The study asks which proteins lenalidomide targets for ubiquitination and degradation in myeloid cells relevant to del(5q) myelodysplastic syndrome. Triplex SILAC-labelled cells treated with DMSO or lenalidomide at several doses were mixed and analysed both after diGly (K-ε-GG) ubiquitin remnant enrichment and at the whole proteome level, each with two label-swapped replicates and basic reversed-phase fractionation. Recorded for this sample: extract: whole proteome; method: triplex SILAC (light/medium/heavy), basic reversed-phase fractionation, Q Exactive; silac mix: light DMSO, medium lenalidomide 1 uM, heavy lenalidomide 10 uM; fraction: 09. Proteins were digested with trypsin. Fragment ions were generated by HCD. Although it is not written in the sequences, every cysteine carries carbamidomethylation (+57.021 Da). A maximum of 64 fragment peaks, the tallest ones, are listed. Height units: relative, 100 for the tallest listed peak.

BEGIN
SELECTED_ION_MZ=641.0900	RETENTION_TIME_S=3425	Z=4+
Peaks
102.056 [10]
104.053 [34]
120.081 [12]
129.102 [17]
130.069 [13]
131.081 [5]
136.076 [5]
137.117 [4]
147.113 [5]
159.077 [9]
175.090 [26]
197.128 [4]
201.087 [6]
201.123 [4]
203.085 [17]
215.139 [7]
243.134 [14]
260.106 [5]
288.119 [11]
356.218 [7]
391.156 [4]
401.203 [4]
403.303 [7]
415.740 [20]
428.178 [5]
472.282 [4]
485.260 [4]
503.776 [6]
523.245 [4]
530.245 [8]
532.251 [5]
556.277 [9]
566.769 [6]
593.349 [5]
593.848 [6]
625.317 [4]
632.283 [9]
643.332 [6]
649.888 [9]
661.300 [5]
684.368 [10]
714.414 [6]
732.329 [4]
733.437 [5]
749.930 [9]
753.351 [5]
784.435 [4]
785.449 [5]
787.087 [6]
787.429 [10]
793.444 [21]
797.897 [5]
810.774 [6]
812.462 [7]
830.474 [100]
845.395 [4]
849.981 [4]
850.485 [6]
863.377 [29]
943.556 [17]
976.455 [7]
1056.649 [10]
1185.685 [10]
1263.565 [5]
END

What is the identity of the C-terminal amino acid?
K (lysine).

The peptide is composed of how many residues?
Residue count: 23.

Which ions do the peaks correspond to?
y1	147.113
y3	403.303
y7	830.474
y7++	415.740
y8	943.556
y8++	472.282
y9	1056.649
y10	1185.685
y10++	593.349
y11++	649.888
y12++	714.414
y13++	749.930
y14++	793.444
y15++	849.981
y21+++	787.087
y22+++	810.774
b2	203.085
b3	260.106
b8	863.377
b9	976.455
b10++	532.251
b12	1263.565
b12++	632.283
b14++	753.351
y1-H2O	129.102
y7-H2O	812.462
y14-H2O++	784.435
b10-H2O++	523.245
a2	175.090
int SA-CO	131.081
int SA	159.077
int AE	201.087
int IS	201.123
int EI-CO	215.139
int EI	243.134
int SAE	288.119
int IEL	356.218
int ISAE	401.203
int PTND	428.178
int EIEL	485.260
int PTNDK	556.277
int PTNDKK	684.368
immonium E	102.056
immonium M	104.053
y10++ isotope	593.848
y21+++ isotope	787.429
y15++ isotope	850.485

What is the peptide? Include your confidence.
1. MAGMKESQISAEIELLPTNDKKK: 99%